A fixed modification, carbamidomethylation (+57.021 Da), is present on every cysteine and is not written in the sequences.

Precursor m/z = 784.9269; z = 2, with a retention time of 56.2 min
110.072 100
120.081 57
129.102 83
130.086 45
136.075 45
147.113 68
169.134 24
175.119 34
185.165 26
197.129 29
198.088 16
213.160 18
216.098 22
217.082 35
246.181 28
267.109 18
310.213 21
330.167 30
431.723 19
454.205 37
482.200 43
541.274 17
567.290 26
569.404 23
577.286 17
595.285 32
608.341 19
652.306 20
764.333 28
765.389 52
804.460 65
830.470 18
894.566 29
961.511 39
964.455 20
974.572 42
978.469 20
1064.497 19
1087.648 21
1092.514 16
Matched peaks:
147.113: y1
246.181: y2
608.341: y5
804.460: y7
974.572: y9
1087.648: y10
216.098: b3
482.200: b5
595.285: b6
652.306: b7
765.389: b8
431.723: b9++
961.511: b10
129.102: y1-H2O
130.086: y1-NH3
198.088: b3-H2O
454.205: a5
567.290: a6
169.134: PV-CO internal
197.129: PV internal
267.109: EH internal
310.213: LPV internal
110.072: H immonium
120.081: F immonium
Interpretation: GGTEHLGLPVFNTVK - 99%
Precursor mass error: +2.2 ppm | Explained intensity: 70% | Backbone bonds with an ion: 9 of 14 | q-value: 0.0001 | Precursor neutral mass: 1567.839 Da | Order taken from the database: G1-T3, E4-H5, F11-T13

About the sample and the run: Cleavage enzyme: trypsin. The instrument in this experiment was Q Exactive; ions were fragmented by HCD.